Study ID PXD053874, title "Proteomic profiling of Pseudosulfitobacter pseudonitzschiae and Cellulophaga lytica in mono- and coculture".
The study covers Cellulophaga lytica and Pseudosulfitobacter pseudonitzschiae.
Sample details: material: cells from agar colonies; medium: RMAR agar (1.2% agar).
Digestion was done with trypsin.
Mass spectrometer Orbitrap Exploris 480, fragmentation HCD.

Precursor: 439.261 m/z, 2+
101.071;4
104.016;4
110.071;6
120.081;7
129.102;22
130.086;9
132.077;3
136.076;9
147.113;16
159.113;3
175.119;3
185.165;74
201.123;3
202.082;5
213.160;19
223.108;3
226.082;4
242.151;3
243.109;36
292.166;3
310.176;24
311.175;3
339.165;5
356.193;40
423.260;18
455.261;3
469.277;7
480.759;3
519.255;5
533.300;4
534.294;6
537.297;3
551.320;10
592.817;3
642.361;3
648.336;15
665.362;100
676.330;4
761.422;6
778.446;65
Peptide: VLNQIYK
Match confidence: secure
PTMs: none | Molecular formula: C41H68N10O11 | Monoisotopic mass: 876.5069 Da | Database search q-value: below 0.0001 | Protein match: S1/P1 nuclease (Celly_0503, F0RA09) | Position in protein: 251-257 | Species: Cellulophaga lytica | Observed mass: 876.507 Da
Assigned peaks: 101.071 Imm-Q, 129.102 y1-H2O, 130.086 y1-NH3, 136.076 Imm-Y, 147.113 y1, 185.165 a2, 213.160 b2, 242.151 int. QI, 243.109 int. NQ, 292.166 y2-H2O, 310.176 y2, 356.193 int. LNQ, 423.260 y3, 455.261 b4, 469.277 int. LNQI, 519.255 int. NQIY, 534.294 y4-NH3, 551.320 y4, 648.336 y5-NH3, 665.362 y5, 761.422 y6-NH3, 778.446 y6